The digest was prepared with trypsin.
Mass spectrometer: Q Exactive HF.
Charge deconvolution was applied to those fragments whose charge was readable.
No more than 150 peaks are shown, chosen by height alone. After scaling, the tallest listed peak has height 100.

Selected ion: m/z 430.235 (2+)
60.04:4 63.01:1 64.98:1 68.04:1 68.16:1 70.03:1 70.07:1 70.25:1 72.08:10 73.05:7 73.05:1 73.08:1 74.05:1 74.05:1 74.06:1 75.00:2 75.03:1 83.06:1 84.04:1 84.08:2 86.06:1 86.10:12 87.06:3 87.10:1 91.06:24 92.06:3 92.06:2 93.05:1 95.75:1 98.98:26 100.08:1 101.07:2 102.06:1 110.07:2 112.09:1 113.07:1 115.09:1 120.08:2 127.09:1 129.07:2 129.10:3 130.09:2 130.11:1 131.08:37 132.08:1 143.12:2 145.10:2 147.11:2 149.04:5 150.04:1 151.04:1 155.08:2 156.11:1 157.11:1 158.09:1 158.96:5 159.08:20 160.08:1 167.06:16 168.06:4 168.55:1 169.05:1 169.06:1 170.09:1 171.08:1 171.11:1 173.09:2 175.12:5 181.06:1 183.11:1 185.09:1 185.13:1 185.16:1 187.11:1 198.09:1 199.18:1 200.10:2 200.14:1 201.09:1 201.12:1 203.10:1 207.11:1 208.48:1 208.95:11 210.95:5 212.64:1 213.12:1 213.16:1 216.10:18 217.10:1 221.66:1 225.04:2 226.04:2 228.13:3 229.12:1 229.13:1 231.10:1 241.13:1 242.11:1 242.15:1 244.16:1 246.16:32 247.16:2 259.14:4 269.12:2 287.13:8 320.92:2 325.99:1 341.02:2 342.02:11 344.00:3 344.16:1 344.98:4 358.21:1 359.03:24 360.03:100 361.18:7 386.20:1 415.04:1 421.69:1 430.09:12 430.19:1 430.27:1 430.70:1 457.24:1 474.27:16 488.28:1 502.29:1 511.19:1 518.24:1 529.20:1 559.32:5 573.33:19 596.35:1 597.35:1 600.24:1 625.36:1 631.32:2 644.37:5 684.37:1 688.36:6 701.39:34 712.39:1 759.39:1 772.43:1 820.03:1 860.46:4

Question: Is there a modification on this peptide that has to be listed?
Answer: Nope.

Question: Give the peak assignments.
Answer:
a1	60.04
Imm-V	72.08
Imm-V isotope	73.08
Imm-L/I	86.10
Imm-L/I isotope	87.10
internal AG-CO	101.07
Imm-R-NH3	112.09
internal AG	129.07
a2	131.08
a2 isotope	132.08
internal AV-CO	143.12
y1-H2O	157.11
y1-NH3	158.09
b2	159.08
b2 isotope	160.08
internal AV	171.11
y1	175.12
internal VI-CO	185.16
b3-H2O	198.09
internal AGA	200.10
internal ID-CO	201.12
internal VI	213.16
b3	216.10
b3 isotope	217.10
internal GAV	228.13
internal ID	229.12
y2-NH3	229.13
y2	246.16
y2 isotope	247.16
a4	259.14
b4-H2O	269.12
b4	287.13
y3-NH3	344.16
a5	358.21
y3	361.18
b5	386.20
y4-NH3	457.24
y4	474.27
y5	573.33
y6	644.37
y7-NH3	684.37
y7	701.39
y8	772.43

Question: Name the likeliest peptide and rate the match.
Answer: SAGAVIDAR
Probability: 99%